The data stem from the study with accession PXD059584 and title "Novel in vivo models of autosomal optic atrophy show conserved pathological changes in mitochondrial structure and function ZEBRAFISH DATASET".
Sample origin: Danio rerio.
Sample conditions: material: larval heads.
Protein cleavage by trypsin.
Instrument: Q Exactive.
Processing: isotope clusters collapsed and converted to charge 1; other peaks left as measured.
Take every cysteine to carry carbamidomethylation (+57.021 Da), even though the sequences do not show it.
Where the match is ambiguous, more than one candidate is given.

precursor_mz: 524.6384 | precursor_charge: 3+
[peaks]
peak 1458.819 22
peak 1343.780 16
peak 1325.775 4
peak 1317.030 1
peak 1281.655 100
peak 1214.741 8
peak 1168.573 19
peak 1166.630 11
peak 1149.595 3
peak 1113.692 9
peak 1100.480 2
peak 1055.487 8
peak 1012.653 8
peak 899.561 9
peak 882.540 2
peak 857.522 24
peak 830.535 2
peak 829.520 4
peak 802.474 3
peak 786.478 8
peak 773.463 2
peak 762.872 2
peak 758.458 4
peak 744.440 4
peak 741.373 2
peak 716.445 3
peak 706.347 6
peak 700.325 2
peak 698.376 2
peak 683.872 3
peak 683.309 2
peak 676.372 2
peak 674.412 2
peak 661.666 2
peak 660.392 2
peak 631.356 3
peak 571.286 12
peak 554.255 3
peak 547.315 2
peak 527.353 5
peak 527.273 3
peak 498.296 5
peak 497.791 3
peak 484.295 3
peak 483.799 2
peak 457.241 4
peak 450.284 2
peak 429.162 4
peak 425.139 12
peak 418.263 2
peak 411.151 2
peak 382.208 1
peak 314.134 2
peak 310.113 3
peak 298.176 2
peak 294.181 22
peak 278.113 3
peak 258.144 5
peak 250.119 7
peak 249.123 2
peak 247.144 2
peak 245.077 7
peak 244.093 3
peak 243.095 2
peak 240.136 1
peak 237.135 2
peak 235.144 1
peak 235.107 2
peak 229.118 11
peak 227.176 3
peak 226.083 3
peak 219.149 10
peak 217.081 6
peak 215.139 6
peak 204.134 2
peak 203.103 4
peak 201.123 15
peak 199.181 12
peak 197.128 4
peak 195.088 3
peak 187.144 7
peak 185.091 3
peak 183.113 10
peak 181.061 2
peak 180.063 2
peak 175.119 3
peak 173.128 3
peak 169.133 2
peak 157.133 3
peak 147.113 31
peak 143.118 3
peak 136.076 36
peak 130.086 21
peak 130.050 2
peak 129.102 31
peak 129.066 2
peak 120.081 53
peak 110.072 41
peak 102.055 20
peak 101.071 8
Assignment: LDETTLLLRELQK (0.99)
Mods: none
Chemical formula: C69H122N18O23
Calculated monoisotopic mass: 1570.8930 Da
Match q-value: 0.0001
From protein: Bromodomain-containing 7 (brd7, B0S7E1)
Residues: 531-543
Measured neutral mass: 1570.893 Da
Residues the ladder does not order: L8-Q12
Fragment assignments: immonium Q = 101.071, immonium E = 102.055, y1-H2O = 129.102, y1-NH3 = 130.086, y1 = 147.113, a2 = 201.123, b2 = 229.118, y2-NH3 = 258.144, y7++ = 450.284, y6 = 786.478, y7-NH3 = 882.540, y7 = 899.561, y8 = 1012.653, y9 = 1113.692, b10-H2O = 1166.630, y10 = 1214.741, y11-H2O = 1325.775, y11 = 1343.780, y12 = 1458.819